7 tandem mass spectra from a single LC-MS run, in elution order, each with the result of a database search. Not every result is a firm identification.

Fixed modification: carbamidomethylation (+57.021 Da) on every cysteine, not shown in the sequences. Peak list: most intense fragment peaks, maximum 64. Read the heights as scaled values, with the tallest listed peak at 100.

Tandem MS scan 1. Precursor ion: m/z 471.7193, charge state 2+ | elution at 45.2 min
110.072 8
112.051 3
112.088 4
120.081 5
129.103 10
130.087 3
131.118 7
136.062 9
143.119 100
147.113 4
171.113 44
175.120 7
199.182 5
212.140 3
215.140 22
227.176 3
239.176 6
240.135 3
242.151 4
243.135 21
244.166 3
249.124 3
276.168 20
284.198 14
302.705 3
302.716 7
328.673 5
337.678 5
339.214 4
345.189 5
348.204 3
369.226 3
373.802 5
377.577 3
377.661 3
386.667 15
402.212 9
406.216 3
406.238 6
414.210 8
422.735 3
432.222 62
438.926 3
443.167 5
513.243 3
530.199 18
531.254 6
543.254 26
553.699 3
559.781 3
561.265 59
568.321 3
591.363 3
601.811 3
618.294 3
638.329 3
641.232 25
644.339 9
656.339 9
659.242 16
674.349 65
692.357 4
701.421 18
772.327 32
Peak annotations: 175.120 y1 +R, 276.168 y2 +T, 443.167 y3 +S[Phospho], 530.199 y4 +S, 659.242 y5 +E, 772.327 y6 +L, 386.667 y6(2+), 171.113 b2 +GL, 284.198 b3 +L, 345.189 y3-98, 432.222 y4-98, 561.265 y5-98, 641.232 y5-18, 674.349 y6-98, 337.678 y6-98(2+), 377.661 y6-18(2+), 143.119 a2, 422.735 p-98(2+), 199.182 internal-LL-28, 215.140 internal-LE-28, 227.176 internal-LL, 243.135 internal-LE, 112.088 imm R-17
Call: GLLESS[Phospho]TR, probability 95%
Error: +2.2 ppm

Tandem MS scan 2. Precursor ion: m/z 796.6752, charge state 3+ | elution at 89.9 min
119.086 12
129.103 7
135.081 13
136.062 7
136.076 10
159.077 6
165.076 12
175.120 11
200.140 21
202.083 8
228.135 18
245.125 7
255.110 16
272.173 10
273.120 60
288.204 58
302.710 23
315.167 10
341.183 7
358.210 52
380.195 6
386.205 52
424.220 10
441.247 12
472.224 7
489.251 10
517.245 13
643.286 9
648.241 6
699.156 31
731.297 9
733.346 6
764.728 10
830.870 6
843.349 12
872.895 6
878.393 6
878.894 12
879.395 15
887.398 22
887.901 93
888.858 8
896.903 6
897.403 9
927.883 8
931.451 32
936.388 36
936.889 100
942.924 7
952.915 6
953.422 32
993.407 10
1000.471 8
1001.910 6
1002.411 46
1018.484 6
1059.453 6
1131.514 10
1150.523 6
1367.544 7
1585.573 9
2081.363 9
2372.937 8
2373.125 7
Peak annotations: 175.120 y1 +R, 288.204 y2 +L, 733.346 y6, 931.451 y8 +PT, 936.388 y16(2+), 1001.910 y17(2+) +M, 159.077 b2 +AS, 273.120 b3 +N, 386.205 b4 +I, 517.245 b5 +M, 1000.471 y9-98, 1131.514 y10-98, 887.398 y16-98(2+), 927.883 y16-17(2+), 952.915 y17-98(2+), 255.110 b3-18, 245.125 a3, 358.210 a4, 489.251 a5, 315.167 internal-SNI, 643.286 internal-PSSSFH
Call: ASNIMPSSSFHMS[Phospho]PTSNEDLR, probability 80%; or ASNIMPSSS[Phospho]FHMSPTSNEDLR, probability 5%; or ASNIMPSS[Phospho]SFHMSPTSNEDLR, probability 5%
The fragments leave the site open.

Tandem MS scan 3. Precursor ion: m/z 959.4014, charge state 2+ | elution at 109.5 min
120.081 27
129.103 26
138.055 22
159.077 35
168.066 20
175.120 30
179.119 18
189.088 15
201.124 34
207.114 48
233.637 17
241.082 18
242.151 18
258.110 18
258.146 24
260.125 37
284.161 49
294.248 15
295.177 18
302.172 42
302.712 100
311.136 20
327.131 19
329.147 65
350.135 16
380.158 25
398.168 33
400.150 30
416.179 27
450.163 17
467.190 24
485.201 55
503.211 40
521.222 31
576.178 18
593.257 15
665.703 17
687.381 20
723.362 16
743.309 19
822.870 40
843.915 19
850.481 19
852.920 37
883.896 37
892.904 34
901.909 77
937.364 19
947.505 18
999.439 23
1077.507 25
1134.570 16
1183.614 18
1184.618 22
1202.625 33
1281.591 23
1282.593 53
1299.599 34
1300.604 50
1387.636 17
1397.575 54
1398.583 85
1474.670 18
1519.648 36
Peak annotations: 400.150 y3 +TS[Phospho]L, 1397.575 y12, 159.077 b2 +SA, 260.125 b3 +T, 521.222 b6 +SSS, 201.124 y2-98, 302.172 y3-98, 1299.599 y12-98, 329.147 b4-18, 416.179 b5-18, 503.211 b6-18, 1300.604 y12-98+i, 1398.583 y12+i
Call: SATSSSPGS[Phospho]PLHSLETS[Phospho]L, probability 55%; or SATSSSPGS[Phospho]PLHSLET[Phospho]SL, probability 15%; or SATSSSPGS[Phospho]PIHSLET[Phospho]SL, probability 10%

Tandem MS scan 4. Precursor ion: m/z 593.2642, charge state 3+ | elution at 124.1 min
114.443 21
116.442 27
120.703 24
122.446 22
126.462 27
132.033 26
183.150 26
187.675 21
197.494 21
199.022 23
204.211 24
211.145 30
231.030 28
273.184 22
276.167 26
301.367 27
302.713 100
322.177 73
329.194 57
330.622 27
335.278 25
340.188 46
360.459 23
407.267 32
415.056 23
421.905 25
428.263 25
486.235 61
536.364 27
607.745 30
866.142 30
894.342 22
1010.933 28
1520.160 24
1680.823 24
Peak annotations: no assignments
Call: no reliable match

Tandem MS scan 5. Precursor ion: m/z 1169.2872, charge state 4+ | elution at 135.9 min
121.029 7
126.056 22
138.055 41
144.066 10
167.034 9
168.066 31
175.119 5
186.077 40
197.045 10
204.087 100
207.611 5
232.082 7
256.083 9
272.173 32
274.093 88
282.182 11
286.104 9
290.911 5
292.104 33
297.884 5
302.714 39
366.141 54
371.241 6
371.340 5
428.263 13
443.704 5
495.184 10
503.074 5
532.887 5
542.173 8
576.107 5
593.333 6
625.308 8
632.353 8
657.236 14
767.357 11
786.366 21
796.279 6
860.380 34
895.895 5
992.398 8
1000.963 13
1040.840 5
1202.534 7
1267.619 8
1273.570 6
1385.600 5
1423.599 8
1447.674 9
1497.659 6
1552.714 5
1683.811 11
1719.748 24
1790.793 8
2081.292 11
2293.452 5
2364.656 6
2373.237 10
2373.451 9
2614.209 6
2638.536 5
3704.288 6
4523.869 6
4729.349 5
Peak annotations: no assignments
Call: no reliable match

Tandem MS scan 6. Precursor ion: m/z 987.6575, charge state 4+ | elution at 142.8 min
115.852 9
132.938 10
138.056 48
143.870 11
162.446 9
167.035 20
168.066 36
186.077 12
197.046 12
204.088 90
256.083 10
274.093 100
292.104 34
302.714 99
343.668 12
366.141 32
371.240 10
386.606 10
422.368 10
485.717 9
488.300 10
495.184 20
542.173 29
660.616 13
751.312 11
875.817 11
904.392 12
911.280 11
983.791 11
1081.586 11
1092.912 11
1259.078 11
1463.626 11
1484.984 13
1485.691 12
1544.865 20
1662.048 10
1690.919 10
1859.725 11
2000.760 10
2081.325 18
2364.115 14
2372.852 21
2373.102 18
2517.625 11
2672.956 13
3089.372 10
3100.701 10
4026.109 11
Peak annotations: no assignments
Call: no peptide assigned

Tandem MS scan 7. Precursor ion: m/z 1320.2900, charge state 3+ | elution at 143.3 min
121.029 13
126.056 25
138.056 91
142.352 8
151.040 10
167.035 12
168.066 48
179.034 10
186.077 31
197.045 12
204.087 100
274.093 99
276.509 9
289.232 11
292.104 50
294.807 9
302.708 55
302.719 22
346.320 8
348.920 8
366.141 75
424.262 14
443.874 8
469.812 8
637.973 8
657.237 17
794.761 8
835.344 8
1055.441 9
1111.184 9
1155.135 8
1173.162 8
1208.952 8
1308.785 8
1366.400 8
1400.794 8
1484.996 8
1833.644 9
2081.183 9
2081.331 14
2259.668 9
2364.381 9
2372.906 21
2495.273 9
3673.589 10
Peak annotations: no assignments
Call: no peptide assigned

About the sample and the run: The sample is from Homo sapiens. Protease: trypsin. The instrument in this experiment was Q Exactive HF; ions were fragmented by HCD.